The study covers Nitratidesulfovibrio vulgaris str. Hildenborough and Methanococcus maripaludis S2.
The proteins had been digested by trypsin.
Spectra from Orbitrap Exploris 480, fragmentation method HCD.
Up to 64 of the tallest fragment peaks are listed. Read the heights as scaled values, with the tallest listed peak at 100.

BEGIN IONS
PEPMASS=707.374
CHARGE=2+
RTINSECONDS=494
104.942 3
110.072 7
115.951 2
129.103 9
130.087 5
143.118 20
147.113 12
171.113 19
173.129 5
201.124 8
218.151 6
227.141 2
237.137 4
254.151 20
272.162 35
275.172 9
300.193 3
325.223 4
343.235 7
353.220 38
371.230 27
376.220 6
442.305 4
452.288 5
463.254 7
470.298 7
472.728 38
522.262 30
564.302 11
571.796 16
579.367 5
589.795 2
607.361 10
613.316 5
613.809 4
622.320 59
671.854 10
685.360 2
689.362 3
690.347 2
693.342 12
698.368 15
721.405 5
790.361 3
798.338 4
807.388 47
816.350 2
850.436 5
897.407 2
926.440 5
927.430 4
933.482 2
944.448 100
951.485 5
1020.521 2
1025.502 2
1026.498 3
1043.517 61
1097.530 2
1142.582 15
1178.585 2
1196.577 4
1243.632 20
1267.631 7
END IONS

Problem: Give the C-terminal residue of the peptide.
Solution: K, lysine.

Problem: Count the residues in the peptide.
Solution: Number of residues: 14.

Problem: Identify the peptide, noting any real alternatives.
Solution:
1. AVTVVHNETSTGAK (99%)

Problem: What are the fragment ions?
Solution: {"110.072": "H immonium", "129.103": "y1-H2O", "130.087": "y1-NH3", "143.118": "a2", "147.113": "y1", "171.113": "b2", "201.124": "y2-NH3", "218.151": "y2", "237.137": "internal VH", "254.151": "b3-H2O", "272.162": "b3", "275.172": "y3", "300.193": "internal VTV", "343.235": "a4", "353.220": "b4-H2O", "371.230": "b4", "376.220": "y4", "442.305": "a5", "452.288": "b5-H2O", "463.254": "y5", "470.298": "b5", "472.728": "y9++", "522.262": "y10++", "564.302": "y6", "571.796": "y11++", "579.367": "a6", "589.795": "b12-H2O++", "607.361": "b6", "613.316": "y12-H2O++", "613.809": "y12-NH3++", "622.320": "y12++", "671.854": "y13++", "693.342": "y7", "698.368": "p-H2O++", "721.405": "b7", "790.361": "y8-NH3", "807.388": "y8", "926.440": "y9-H2O", "933.482": "b9-H2O", "944.448": "y9", "951.485": "b9", "1020.521": "b10-H2O", "1025.502": "y10-H2O", "1026.498": "y10-NH3", "1043.517": "y10", "1142.582": "y11", "1178.585": "b12-H2O", "1243.632": "y12", "1267.631": "b13"}

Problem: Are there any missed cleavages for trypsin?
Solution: There are none.

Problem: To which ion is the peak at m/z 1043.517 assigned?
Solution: The ion at m/z 1043.517 is y10, corresponding to the last 10 residues (VHNETSTGAK), charge 1+.